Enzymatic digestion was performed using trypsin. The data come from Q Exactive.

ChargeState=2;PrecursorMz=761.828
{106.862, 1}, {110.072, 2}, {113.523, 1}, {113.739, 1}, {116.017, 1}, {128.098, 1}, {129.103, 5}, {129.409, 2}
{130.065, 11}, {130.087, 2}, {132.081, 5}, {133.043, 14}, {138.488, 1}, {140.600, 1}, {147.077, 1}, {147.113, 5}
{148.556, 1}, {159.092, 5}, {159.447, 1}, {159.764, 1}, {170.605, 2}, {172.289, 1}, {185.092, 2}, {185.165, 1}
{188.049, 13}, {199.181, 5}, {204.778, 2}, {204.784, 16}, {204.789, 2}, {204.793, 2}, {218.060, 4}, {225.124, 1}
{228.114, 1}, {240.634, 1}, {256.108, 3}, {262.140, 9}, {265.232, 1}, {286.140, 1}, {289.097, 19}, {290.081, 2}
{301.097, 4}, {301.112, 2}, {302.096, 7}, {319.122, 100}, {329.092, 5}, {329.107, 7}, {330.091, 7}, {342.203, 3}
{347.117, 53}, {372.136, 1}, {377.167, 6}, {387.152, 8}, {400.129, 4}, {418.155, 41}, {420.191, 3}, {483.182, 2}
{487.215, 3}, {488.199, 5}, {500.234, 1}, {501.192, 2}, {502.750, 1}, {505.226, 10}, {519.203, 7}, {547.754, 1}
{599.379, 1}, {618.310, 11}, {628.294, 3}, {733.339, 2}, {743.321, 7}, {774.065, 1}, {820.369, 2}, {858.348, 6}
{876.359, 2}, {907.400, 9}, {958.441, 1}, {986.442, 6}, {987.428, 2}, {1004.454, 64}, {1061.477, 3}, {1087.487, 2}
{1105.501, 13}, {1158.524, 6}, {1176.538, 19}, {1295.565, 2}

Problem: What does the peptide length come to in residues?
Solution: 13 residues.

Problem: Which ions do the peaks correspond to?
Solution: y1-H2O = 129.103, y1-NH3 = 130.087, a1 = 133.043, y1 = 147.113, imm. W = 159.092, PS internal = 185.092, y2 = 262.140, TPS internal = 286.140, a2 = 319.122, b2-H2O = 329.107, b2 = 347.117, y3 = 377.167, PSSD internal = 387.152, b3 = 418.155, y4-H2O = 487.215, y4-NH3 = 488.199, PSSDL internal = 500.234, b4-H2O = 501.192, y4 = 505.226, b4 = 519.203, y5 = 618.310, PSSDLQ internal = 628.294, y6 = 733.339, y7 = 820.369, y8 = 907.400, y9-H2O = 986.442, y9-NH3 = 987.428, y9 = 1004.454, y10-H2O = 1087.487, y10 = 1105.501, y11-H2O = 1158.524, y11 = 1176.538

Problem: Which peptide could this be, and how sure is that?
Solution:
1. C[+57.0215]WATPSSDLQDDK	almost certain, 99%